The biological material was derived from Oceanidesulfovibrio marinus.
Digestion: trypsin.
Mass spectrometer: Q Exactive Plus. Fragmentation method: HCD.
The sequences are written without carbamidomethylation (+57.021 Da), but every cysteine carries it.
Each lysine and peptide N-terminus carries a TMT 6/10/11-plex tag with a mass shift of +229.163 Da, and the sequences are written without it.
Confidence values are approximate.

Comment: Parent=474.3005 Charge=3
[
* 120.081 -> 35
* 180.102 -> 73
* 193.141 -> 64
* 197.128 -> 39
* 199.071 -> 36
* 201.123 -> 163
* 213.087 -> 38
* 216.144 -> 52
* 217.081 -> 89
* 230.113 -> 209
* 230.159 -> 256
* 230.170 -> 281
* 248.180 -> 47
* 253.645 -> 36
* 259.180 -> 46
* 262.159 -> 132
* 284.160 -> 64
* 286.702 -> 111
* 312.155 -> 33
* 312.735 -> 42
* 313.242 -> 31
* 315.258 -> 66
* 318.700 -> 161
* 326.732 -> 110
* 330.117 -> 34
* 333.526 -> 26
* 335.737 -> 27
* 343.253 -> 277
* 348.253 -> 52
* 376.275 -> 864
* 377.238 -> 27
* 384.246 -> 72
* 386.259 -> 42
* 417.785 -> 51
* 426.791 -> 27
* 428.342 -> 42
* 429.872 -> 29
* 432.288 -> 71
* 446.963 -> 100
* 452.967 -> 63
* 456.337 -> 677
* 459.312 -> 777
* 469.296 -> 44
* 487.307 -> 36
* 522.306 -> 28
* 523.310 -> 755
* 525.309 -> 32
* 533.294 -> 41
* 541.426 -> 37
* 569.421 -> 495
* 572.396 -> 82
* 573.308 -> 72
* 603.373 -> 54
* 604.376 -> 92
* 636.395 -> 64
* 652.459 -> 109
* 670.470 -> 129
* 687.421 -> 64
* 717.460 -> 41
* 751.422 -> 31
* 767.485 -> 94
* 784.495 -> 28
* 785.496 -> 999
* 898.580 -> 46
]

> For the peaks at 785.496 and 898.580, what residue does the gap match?
The two peaks differ by 113.084; this matches leucine or isoleucine (L/I), residue mass 113.084.

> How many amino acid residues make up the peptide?
Residues: 8.

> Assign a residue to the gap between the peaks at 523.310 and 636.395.
The gap amounts to 113.085; the matching residue is leucine or isoleucine (L/I) at residue mass 113.084.

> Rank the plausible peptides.
LLLTDIM[Oxidation]K
Assignment confidence: 0.99
Not ruled out: none found

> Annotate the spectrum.
785.496 = b5 | 376.275 = y1 | 459.312 = y2-CH4SO | 523.310 = y2 | 456.337 = b2 | 569.421 = b3 | 230.170 = cleaved tag | 343.253 = b1 | 230.159 = y2-CH4SO++ | 318.700 = y3++ | 262.159 = y2++ | 670.470 = b4 | 286.702 = y3-CH4SO++ | 652.459 = b4-H2O | 767.485 = b5-H2O | 217.081 = internal TD | 572.396 = y3-CH4SO | 315.258 = a1 | 687.421 = y4-CH4SO | 636.395 = y3 | 452.967 = precursor-CH4SO+++ | 898.580 = b6 | 428.342 = a2 | 541.426 = a3 | 253.645 = y2-NH3++ | 199.071 = internal TD-H2O | 751.422 = y4